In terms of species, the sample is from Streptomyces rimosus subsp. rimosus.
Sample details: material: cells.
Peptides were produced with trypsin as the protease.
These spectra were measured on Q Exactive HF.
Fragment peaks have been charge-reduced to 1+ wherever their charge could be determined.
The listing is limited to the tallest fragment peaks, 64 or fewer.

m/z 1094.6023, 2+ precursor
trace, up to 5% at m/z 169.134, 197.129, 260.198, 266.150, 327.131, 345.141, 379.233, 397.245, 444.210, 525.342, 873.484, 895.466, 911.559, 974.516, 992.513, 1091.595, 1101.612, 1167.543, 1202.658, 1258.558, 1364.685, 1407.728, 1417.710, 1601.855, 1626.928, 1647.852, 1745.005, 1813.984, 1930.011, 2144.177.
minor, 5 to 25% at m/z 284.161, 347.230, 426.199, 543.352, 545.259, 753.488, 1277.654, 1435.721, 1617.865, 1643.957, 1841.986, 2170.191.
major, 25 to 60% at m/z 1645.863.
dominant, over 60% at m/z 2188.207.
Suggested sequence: [Acetyl]-SNTVTPPRPVADSAPLPVSLK (99%)
Mods: acetylation on the N-terminus
Calculated mass: 2187.1899 Da
Error: +0.1 ppm
Share of listed intensity explained: 93%
Bond coverage: 12 of 20
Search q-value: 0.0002
Taxon: Streptomyces rimosus
Observed mass: 2187.190 Da
Order not shown by the fragments: S1-T3, P6-R8, A11-D12, P15-L16, P17-V18, L20-K21
Peaks accounted for: 169.134 -> internal PV-CO, 197.129 -> internal PV, 260.198 -> y2, 266.150 -> internal PVS-H2O, 284.161 -> internal PVS, 327.131 -> b3-H2O, 345.141 -> b3, 347.230 -> y3, 379.233 -> internal APLP, 397.245 -> internal LPVS, 426.199 -> b4-H2O, 444.210 -> b4, 525.342 -> y5-H2O, 543.352 -> y5, 545.259 -> b5, 753.488 -> y7, 895.466 -> b8, 911.559 -> y9, 974.516 -> b9-H2O, 992.513 -> b9, 1091.595 -> b10, 1277.654 -> b12, 1364.685 -> b13, 1407.728 -> a14, 1417.710 -> b14-H2O, 1435.721 -> b14, 1617.865 -> a16, 1626.928 -> y16-NH3, 1643.957 -> y16, 1645.863 -> b16, 1745.005 -> y17, 1813.984 -> a18, 1841.986 -> b18, 2188.207 -> p